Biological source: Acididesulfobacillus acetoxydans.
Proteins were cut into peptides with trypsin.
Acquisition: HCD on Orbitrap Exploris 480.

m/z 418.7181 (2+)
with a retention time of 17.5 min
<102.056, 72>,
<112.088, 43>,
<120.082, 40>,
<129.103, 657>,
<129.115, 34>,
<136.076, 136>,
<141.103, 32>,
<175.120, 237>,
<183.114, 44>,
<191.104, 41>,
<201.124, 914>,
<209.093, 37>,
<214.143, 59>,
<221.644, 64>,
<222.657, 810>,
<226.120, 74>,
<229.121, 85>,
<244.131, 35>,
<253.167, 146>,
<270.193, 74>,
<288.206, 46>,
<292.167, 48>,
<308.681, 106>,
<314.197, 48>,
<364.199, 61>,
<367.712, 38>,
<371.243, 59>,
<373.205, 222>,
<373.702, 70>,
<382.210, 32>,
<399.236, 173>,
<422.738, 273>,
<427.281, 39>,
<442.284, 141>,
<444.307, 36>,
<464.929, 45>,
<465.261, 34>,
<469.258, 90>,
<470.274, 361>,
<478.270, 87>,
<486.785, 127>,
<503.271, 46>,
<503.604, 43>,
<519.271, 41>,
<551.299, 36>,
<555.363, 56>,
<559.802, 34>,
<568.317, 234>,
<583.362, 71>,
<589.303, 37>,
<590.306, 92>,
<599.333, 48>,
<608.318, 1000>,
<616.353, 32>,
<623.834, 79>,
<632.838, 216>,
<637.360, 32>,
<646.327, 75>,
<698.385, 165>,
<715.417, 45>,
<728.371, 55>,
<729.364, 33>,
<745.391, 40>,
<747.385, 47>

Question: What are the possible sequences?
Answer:
- DLGRFGTA 95%

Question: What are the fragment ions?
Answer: y6 at 608.32 | a2 at 201.12 | y6-H2O at 590.31 | b2 at 229.12 | b6 at 646.33 | b7 at 747.39 | imm(R-NH3) at 112.09 | y2 at 191.10 | imm(F) at 120.08 | b5 at 589.30 | y5 at 551.30 | imm(R) at 129.12 | b7-H2O at 729.36

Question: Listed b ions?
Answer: b2, b5, b6 and b7.

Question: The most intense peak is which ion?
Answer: The peak at m/z 608.318 is the ion y6, which here means the last 6 residues (GRFGTA), charge 1+.